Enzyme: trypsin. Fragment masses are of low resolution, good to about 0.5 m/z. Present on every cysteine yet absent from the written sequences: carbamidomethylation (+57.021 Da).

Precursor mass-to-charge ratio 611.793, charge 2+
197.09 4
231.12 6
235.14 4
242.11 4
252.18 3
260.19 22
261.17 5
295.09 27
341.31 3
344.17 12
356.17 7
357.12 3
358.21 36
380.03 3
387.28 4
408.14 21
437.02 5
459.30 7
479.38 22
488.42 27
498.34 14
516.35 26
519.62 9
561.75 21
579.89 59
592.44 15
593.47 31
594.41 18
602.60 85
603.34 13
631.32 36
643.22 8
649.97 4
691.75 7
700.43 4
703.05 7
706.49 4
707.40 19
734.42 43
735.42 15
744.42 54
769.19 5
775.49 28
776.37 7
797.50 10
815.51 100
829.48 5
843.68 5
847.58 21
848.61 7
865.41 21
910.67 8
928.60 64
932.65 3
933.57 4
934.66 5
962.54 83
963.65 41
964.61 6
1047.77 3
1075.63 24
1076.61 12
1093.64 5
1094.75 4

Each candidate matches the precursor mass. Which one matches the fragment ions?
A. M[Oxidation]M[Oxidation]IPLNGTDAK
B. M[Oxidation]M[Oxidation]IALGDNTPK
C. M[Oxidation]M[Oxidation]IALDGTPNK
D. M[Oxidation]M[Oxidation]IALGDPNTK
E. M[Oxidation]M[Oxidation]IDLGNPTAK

Chosen: C (M[Oxidation]M[Oxidation]IALDGTPNK). Matched fragment ions of the b and y series: 6 for A, 11 for B, 16 for C, 11 for D and 7 for E.

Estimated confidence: 99%
Assignments: 358.21 y3; 459.30 y4; 516.35 y5; 631.32 y6; 744.42 y7; 815.51 y8; 928.60 y9; 1075.63 y10; 295.09 b2; 408.14 b3; 479.38 b4; 592.44 b5; 707.40 b6; 865.41 b8; 962.54 b9; 341.31 y3-NH3; 498.34 y5-H2O; 797.50 y8-H2O; 910.67 y9-H2O; 602.60 prec-H2O(2+); 963.65 b9 isotope